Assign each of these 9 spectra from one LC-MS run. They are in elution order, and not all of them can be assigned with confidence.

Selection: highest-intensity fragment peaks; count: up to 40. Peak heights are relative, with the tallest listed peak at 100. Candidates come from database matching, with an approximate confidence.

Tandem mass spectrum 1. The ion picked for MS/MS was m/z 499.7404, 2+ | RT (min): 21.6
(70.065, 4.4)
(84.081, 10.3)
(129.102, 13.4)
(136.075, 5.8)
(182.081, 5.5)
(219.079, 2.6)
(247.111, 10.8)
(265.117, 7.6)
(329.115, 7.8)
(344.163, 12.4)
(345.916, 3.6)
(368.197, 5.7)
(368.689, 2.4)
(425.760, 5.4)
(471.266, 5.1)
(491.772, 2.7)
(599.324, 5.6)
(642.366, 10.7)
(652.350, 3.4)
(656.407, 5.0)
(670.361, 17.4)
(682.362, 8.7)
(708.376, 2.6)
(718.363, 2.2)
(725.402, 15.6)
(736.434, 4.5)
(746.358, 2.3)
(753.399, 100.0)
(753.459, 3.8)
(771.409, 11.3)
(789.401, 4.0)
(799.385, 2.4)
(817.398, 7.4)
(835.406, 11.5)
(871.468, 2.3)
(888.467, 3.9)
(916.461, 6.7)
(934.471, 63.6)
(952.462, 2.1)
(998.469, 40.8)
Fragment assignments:
182.081,y1 +Y
329.115,y2 +M(ox)
471.266,b4
599.324,b6 +GA
670.361,b7 +A
817.398,b8 +M(ox)
265.117,y2-CH4SO
652.350,b7-H2O
753.399,b8-CH4SO
799.385,b8-H2O
642.366,a7
789.401,a8
998.469,precursor
84.081,imm. K-NH3
136.075,imm. Y
Shortlist:
1. RAKDGAAM(ox)Y - 75%
2. REKQGAM(ox)Y - 15%
The fragments do not clearly separate these candidates.

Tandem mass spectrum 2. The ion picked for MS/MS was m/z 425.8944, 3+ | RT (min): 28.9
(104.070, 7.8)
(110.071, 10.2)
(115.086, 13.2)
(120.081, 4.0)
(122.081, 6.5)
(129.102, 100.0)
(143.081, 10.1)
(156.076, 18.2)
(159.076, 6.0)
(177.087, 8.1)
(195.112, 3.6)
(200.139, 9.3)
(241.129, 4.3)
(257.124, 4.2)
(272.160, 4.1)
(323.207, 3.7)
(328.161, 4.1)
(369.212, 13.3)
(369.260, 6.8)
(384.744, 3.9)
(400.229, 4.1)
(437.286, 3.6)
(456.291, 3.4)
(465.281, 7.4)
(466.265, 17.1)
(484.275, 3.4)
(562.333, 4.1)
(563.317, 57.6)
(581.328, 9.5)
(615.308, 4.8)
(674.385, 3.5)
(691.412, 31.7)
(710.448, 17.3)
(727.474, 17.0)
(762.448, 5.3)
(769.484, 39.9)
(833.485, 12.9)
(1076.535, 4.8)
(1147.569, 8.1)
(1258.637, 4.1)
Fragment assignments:
156.076,y1 +H
257.124,y2 +T
328.161,y3 +A
615.308,y6 +SSL
1076.535,y10
1147.569,y11 +A
200.139,b2 +KA
110.071,imm. H
120.081,imm. F
Shortlist:
1. KAFGEKSSLATH - 90%

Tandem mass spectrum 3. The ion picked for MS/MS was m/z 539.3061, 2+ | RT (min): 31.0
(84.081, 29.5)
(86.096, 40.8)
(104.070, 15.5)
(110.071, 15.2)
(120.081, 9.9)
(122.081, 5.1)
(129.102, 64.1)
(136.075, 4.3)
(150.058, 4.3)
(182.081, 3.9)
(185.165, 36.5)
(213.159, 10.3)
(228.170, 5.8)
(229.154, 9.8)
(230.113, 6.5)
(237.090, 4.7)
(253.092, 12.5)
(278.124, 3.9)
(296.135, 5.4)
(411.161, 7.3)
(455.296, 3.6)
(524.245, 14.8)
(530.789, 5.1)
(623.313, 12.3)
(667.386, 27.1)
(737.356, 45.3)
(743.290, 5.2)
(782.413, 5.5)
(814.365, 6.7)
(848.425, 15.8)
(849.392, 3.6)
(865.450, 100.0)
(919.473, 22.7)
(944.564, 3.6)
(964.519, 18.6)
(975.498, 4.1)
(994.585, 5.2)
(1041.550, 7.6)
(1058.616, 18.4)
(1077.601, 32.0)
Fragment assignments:
182.081,y1 +Y
524.245,y4 +GRE
623.313,y5 +V
737.356,y6 +N
865.450,y7 +K
964.519,y8 +V
213.159,b2 +IV
455.296,b4 +KN
848.425,y7-NH3
185.165,a2
530.789,precursor-NH3(2+)
1077.601,precursor
228.170,internal VK
84.081,imm. K-NH3
86.096,imm. L/I
136.075,imm. Y
Shortlist:
1. IVKNVGREY - 99%

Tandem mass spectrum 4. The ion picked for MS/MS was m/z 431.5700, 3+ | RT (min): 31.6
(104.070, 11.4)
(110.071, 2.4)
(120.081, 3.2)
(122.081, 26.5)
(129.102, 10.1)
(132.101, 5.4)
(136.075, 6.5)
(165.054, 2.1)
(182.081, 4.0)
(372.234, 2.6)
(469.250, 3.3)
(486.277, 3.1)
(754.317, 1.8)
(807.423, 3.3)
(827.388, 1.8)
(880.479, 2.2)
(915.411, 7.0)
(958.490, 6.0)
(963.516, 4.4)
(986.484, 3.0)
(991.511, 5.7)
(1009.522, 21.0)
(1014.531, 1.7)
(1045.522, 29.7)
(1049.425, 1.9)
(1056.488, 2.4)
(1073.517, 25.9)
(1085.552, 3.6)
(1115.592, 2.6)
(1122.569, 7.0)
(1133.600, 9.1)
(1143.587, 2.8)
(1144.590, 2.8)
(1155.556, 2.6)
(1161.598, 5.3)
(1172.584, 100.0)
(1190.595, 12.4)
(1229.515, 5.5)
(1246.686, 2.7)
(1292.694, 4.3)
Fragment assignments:
132.101,y1 +L
807.423,y7
372.234,b3 +RSK
486.277,b4 +N
1014.531,b9
1161.598,b10 +F
469.250,b4-NH3
1143.587,b10-H2O
1133.600,a10
1292.694,precursor
120.081,imm. F
1144.590,b10-H2O isotope
Shortlist:
1. RSKNPSKESFL - 90%

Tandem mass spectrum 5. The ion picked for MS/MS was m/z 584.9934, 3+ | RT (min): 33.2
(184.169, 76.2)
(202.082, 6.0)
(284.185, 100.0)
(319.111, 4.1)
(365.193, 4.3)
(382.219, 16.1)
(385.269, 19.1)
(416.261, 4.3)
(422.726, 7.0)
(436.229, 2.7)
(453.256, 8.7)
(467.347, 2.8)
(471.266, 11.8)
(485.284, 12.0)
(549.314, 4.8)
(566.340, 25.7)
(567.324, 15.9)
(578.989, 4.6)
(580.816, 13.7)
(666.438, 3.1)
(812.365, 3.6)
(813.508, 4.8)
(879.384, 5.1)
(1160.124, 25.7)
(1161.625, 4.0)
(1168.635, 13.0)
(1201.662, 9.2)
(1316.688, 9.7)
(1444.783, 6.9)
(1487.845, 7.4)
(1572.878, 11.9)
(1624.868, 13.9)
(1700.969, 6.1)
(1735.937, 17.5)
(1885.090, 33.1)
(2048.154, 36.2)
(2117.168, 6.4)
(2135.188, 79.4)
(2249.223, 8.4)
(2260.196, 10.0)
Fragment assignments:
666.438,y5
813.508,y6 +F
812.365,b7
578.989,precursor-H2O(3+)
Shortlist:
1. RGYYNGTKFHRIIK - 60%

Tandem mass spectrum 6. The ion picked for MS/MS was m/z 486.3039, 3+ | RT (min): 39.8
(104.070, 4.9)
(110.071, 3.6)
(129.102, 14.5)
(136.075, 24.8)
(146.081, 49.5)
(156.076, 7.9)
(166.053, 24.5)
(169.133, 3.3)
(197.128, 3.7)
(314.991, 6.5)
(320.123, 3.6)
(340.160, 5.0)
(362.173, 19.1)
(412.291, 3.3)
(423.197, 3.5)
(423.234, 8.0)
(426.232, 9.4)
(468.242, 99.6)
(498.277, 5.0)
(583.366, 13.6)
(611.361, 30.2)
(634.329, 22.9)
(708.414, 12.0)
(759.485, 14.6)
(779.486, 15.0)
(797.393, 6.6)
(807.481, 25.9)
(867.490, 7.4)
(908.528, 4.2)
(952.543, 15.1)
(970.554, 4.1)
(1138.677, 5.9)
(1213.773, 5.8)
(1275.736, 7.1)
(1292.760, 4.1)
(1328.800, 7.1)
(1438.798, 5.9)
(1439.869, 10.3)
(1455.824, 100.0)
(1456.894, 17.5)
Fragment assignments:
759.485,y6
1213.773,y10
1328.800,y11 +D
583.366,b10-H2O(2+)
1456.894,precursor
Shortlist:
1. KDIKNVPFKIVR - 90%

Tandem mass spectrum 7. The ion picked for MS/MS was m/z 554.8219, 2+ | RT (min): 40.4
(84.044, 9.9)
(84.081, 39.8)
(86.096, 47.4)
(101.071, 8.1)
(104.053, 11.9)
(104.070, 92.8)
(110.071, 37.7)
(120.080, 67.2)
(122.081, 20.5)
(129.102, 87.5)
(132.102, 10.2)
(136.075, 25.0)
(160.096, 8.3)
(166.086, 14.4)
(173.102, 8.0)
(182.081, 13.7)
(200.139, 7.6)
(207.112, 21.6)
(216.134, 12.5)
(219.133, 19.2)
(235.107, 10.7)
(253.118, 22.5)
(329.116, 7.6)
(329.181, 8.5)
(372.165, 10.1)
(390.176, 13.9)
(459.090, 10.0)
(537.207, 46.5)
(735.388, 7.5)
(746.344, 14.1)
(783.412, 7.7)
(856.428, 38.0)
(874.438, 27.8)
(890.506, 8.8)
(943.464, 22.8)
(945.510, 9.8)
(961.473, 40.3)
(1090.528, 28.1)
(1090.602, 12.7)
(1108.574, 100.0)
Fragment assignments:
132.102,y1 +L
219.133,y2 +S
200.139,b2 +KA
890.506,b8
329.181,y3-H2O
84.044,imm. Q-NH3
84.081,imm. K-NH3
86.096,imm. L/I
101.071,imm. Q
136.075,imm. Y
Shortlist:
1. KAAKSYIQSL - 90%

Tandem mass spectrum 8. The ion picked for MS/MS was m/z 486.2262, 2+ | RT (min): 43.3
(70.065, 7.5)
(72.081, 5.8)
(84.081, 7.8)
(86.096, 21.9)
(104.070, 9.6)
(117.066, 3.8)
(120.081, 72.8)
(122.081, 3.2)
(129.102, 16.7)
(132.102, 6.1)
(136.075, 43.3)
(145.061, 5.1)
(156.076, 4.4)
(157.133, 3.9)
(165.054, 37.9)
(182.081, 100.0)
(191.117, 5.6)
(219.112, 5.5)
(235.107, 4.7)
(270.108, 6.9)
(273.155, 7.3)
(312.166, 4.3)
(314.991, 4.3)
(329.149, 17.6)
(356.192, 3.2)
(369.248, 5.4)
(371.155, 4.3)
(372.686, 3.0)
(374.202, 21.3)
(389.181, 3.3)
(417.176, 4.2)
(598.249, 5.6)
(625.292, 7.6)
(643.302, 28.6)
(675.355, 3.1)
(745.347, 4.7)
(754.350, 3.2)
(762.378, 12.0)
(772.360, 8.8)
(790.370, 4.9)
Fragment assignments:
182.081,y1 +Y
329.149,y2 +F
598.249,y5 +PGD
145.061,b2 +SG
273.155,b3 +K
374.202,b4 +T
643.302,b7 +PGD
790.370,b8 +F
356.192,b4-H2O
625.292,b7-H2O
772.360,b8-H2O
117.066,a2
762.378,a8
270.108,internal PGD
371.155,internal TPGD
417.176,internal PGDF
70.065,imm. P
84.081,imm. K-NH3
120.081,imm. F
136.075,imm. Y
Shortlist:
1. SGKTPGDFY - 99%

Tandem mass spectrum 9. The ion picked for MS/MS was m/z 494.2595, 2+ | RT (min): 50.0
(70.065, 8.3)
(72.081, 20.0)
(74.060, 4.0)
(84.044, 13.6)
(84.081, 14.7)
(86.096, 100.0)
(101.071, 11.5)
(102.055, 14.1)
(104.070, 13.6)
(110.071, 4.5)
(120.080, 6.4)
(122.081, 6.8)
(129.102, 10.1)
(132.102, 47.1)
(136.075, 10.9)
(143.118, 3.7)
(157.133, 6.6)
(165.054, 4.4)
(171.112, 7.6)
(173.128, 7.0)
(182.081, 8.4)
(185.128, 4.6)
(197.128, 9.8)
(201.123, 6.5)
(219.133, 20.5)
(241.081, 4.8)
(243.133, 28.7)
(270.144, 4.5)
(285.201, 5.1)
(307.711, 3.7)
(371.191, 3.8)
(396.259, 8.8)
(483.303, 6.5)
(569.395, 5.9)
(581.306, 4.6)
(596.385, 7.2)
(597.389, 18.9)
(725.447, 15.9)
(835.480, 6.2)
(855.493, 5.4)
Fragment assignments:
132.102,y1 +L
219.133,y2 +S
581.306,b5
201.123,y2-H2O
74.060,imm. T
84.081,imm. K-NH3
86.096,imm. L/I
120.080,imm. F
136.075,imm. Y
Shortlist:
1. KAFAYTSSL - 90%

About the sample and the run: Species in the dataset: Homo sapiens and Human immunodeficiency virus 1. The study examines how HLA-C*12:02-restricted CD8+ T cells select an HIV-1 Pol escape mutant (PolV472A) and how KIR2DL2+ NK cells recognise cells infected with it. HLA class I immunopeptidomes were profiled from CD4.221-C*12:02 cells infected with wild-type NL4-3 or the PolV472A mutant virus, each sample split into odd and even HPLC fraction pools. Sample details: strain: CD4.221-C*12:02; material: B lymphoblastoid cells; treatment: HIV-1 NL4-3 infection; genotype: virus wild type; time: 3 days post infection; extract: HLA class I peptides (W6/32 immunoprecipitation); fraction: even fraction pool. Was there a digestion step? No, the peptides were measured without protease treatment. Acquisition instrument: Q Exactive HF.